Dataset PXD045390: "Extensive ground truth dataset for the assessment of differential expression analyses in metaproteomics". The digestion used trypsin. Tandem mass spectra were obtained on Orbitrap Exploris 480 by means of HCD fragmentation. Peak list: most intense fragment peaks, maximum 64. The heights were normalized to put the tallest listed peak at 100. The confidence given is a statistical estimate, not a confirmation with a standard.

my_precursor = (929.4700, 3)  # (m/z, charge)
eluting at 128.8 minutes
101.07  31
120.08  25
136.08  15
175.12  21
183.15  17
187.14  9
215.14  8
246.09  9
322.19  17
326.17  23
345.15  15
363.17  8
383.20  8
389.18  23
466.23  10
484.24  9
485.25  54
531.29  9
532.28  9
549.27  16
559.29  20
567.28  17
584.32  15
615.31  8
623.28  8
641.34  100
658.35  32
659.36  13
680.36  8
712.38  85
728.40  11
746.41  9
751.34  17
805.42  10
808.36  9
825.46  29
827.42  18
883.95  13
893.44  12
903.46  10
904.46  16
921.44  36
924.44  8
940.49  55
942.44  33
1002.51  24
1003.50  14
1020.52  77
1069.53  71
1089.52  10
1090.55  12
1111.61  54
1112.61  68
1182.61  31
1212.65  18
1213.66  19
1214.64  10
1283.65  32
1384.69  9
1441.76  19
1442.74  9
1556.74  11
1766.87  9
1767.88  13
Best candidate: FSQPYQGIVPLDGTTLEDIAGVYFR
Assignment confidence: very high
Next best: none
Modified residues: none | Precursor error: -2.9 ppm | Matched intensity: 71% | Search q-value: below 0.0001 | Neutral mass: 2785.388 Da | Order not fixed by the main ion series: F1-Q3, P4-Y5, P10-L11, D12-G13
Peaks accounted for:
| m/z | ion |
|---|---|
| 641.34 | y5 |
| 712.38 | y6 |
| 1020.52 | b9 |
| 1069.53 | y9 |
| 940.49 | y8 |
| 485.25 | y3 |
| 921.44 | b8 |
| 1283.65 | y11 |
| 658.35 | internal-PYQGIV |
| 1182.61 | y10 |
| 101.07 | imm(Q) |
| 825.46 | y7 |
| 120.08 | imm(F) |
| 1002.51 | b9-H2O |
| 389.18 | internal-QPY |
| 326.17 | internal-PLD |
| 175.12 | y1 |
| 559.29 | internal-PYQGI |
| 1213.66 | b11-H2O iso1 |
| 1212.65 | b11-H2O |
| 322.19 | y2 |
| 751.34 | b6 |
| 136.08 | imm(Y) |
| 345.15 | b3-H2O |
| 584.32 | y4 |
| 1003.50 | b9-NH3 |
| 883.95 | y16++ |
| 1767.88 | y16 iso1 |
| 893.44 | a8 |
| 1556.74 | y14 |
| 808.36 | b7 |
| 187.14 | internal-TL-CO |
| 1384.69 | y12 |
| 1766.87 | y16 |
| 484.24 | internal-PLDGT |
| 623.28 | b5 |
| 215.14 | internal-TL |
| 363.17 | b3 |